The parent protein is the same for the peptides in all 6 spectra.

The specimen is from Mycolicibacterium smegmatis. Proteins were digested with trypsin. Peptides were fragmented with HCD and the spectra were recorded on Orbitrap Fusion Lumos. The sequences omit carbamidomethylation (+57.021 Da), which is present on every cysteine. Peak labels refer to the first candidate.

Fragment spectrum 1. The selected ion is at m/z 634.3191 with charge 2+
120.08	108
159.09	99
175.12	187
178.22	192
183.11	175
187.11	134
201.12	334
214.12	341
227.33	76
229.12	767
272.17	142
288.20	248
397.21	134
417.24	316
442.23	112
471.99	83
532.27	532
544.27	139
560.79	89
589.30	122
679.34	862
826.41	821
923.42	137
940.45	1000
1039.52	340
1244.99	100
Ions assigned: 175.12 -> y1 +R, 288.20 -> y2 +L, 417.24 -> y3 +E, 532.27 -> y4 +D, 679.34 -> y5 +F, 826.41 -> y6 +F, 940.45 -> y7 +N, 1039.52 -> y8 +V, 229.12 -> b2 +LD, 442.23 -> b4 +VN, 589.30 -> b5 +F, 923.42 -> y7-17, 201.12 -> a2, 214.12 -> int. VN, 120.08 -> imm(F)
Top hit: LDVNFFDELR
Estimated probability: 0.99

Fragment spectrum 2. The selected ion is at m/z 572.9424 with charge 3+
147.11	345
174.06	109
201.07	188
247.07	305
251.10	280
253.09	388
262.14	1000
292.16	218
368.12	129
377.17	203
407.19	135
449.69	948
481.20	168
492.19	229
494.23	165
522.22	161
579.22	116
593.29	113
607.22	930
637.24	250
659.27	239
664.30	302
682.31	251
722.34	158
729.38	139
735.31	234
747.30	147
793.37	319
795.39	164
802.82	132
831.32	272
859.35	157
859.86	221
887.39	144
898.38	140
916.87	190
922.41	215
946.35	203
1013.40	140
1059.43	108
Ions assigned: 147.11 -> y1 +K, 593.29 -> y5, 722.34 -> y6 +E, 793.37 -> y7 +A, 922.41 -> y8 +E, 494.23 -> b4, 682.31 -> b6 +ST, 795.39 -> b7 +L, 729.38 -> y7-64, 664.30 -> b6-18
Top hit: HNELSTLEAEM[Oxidation]AVEK
Estimated probability: 0.99

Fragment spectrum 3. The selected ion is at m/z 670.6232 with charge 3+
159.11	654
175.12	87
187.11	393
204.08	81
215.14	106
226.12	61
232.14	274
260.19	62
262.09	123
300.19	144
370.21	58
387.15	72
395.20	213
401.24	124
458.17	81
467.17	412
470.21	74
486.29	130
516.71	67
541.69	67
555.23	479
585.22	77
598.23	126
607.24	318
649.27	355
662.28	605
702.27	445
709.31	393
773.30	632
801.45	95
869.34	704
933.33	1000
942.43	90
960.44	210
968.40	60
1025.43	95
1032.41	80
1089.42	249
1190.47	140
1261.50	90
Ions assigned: 175.12 -> y1 +R, 232.14 -> y2 +G, 395.20 -> y3 +Y, 555.23 -> y4 +C, 702.27 -> y5 +M[Oxidation], 773.30 -> y6 +A, 387.15 -> y6^2+, 933.33 -> y7 +C, 467.17 -> y7^2+, 1032.41 -> y8 +V, 516.71 -> y8^2+, 1089.42 -> y9 +G, 1190.47 -> y10 +T, 1261.50 -> y11 +A, 187.11 -> b2 +SV, 300.19 -> b3 +L, 401.24 -> b4 +T, 709.31 -> y6-64, 869.34 -> y7-64, 968.40 -> y8-64, 1025.43 -> y9-64, 960.44 -> b10-18, 159.11 -> a2, 215.14 -> int. LT, 262.09 -> int. TC
Top hit: SVLTCTSATGVCAM[Oxidation]CYGR
Estimated probability: 0.99

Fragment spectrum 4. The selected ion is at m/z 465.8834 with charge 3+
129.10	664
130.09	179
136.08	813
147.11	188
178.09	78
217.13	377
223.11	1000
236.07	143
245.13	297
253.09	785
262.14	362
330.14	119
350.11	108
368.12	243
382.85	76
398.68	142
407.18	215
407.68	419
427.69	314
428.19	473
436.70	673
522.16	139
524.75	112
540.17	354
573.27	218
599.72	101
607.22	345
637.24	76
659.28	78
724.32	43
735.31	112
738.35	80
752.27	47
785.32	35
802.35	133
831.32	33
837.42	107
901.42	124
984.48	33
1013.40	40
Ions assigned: 147.11 -> y1 +K, 802.35 -> y6, 901.42 -> y7 +V, 524.75 -> y8^2+ +F, 573.27 -> y9^2+ +P, 129.10 -> y1-18, 130.09 -> y1-17, 738.35 -> y6-64, 785.32 -> y6-17, 837.42 -> y7-64, 984.48 -> y8-64, 330.14 -> b3-18, 223.11 -> a2, 136.08 -> imm(Y)
Top hit: SYPFVNEQM[Oxidation]HK
Estimated probability: 0.99

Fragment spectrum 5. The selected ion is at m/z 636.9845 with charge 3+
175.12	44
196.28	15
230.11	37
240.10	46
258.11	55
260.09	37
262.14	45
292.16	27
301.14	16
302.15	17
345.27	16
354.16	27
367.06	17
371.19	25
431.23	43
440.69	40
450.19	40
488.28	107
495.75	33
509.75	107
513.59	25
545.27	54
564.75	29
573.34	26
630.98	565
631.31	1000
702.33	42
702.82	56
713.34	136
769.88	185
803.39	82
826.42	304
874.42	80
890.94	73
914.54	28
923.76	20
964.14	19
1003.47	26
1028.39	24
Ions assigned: 175.12 -> y1 +R, 488.28 -> y4 +AIE, 803.39 -> y7 +EAD, 874.42 -> y8 +A, 1003.47 -> y9 +E, 713.34 -> y12^2+ +ERH, 769.88 -> y13^2+ +L, 513.59 -> y13^3+, 826.42 -> y14^2+ +I, 890.94 -> y15^2+ +E, 258.11 -> b2 +QE, 371.19 -> b3 +I, 240.10 -> b2-18, 354.16 -> b3-17, 509.75 -> b8-17^2+, 545.27 -> b9-17^2+, 702.33 -> b12-18^2+, 702.82 -> b12-17^2+, 230.11 -> a2, 630.98 -> precursor-18^3+, 631.31 -> precursor-17^3+
Top hit: QEILERHEAEADAIER
Estimated probability: 0.99

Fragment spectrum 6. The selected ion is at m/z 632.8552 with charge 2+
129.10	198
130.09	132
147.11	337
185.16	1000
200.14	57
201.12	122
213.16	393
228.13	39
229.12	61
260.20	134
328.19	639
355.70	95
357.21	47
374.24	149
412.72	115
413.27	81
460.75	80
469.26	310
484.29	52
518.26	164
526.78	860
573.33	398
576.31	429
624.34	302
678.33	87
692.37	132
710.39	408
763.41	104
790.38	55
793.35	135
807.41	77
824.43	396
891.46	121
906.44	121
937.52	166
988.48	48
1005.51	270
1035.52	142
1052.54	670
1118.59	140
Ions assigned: 147.11 -> y1 +K, 260.20 -> y2 +I, 374.24 -> y3 +N, 573.33 -> y5 +AQ, 710.39 -> y6 +H, 355.70 -> y6^2+, 824.43 -> y7 +N, 412.72 -> y7^2+, 937.52 -> y8 +L, 469.26 -> y8^2+, 1052.54 -> y9 +D, 526.78 -> y9^2+, 576.31 -> y10^2+ +V, 213.16 -> b2 +LV, 328.19 -> b3 +D, 692.37 -> b6 +LNH, 763.41 -> b7 +A, 891.46 -> b8 +Q, 1005.51 -> b9 +N, 1118.59 -> b10 +I, 129.10 -> y1-18, 130.09 -> y1-17, 357.21 -> y3-17, 484.29 -> y4-18, 807.41 -> y7-17, 460.75 -> y8-17^2+, 1035.52 -> y9-17, 518.26 -> y9-17^2+, 988.48 -> b9-17, 185.16 -> a2, 624.34 -> precursor-17^2+, 200.14 -> int. LN-28, 201.12 -> int. DL-28, 228.13 -> int. LN, 229.12 -> int. DL
Top hit: LVDLNHAQNIK
Estimated probability: 0.99

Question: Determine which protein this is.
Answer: DNA-directed RNA polymerase subunit beta' (rpoC, A0QS66).

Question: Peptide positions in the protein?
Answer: LDVNFFDELR (2-11), HNELSTLEAEMAVEK (145-159), LVDLNHAQNIK (460-470), SYPFVNEQMHK (679-689), QEILERHEAEADAIER (742-757), SVLTCTSATGVCAMCYGR (963-980).

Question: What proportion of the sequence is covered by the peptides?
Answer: Residue count: 81 covered of 1317 total (6%).